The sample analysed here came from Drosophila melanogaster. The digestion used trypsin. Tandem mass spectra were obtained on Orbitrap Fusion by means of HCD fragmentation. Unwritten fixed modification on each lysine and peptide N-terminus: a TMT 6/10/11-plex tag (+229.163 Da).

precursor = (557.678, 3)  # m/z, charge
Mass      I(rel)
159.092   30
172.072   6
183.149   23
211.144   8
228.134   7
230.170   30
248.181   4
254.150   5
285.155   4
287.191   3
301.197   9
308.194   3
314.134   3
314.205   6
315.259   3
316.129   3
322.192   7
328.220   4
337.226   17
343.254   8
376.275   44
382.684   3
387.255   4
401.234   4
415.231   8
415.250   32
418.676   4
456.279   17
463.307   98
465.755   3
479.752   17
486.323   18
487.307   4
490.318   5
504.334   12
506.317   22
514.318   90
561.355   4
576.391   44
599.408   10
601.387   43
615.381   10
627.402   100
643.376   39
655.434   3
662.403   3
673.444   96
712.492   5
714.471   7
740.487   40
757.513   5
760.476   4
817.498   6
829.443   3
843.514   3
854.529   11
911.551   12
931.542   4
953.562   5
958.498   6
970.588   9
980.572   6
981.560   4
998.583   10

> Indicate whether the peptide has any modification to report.
None to report.

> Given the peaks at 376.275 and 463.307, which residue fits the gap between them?
Difference 87.032, in line with serine (S) (residue mass 87.032).

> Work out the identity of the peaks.
376.275 -> y1+ +K, 463.307 -> y2+ +S, 576.391 -> y3+ +L, 673.444 -> y4+ +P, 337.226 -> y4++, 760.476 -> y5+ +S, 817.498 -> y6+ +G, 931.542 -> y7+ +N, 287.191 -> b1+ +G, 415.250 -> b2+ +Q, 514.318 -> b3+ +V, 627.402 -> b4+ +L, 740.487 -> b5+ +L, 854.529 -> b6+ +N, 911.551 -> b7+ +G, 998.583 -> b8+ +S, 655.434 -> y4-H2O+, 328.220 -> y4-H2O++, 980.572 -> b8-H2O+, 981.560 -> b8-NH3+, 387.255 -> a2+, 486.323 -> a3+, 599.408 -> a4+, 712.492 -> a5+, 970.588 -> a8+, 172.072 -> int(NG), 183.149 -> int(PL-CO), 211.144 -> int(PL), 228.134 -> int(QV), 285.155 -> int(LNG), 230.170 -> cleaved tag

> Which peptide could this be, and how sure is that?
{"GQVLLNGSPLSK": 0.99}

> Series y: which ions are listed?
y1, y2, y3, y4, y5, y6 and y7.

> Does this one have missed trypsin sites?
None.

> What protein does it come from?
LD11139p (Dmel\CG11069, Q8MRJ2), residues 77 to 88.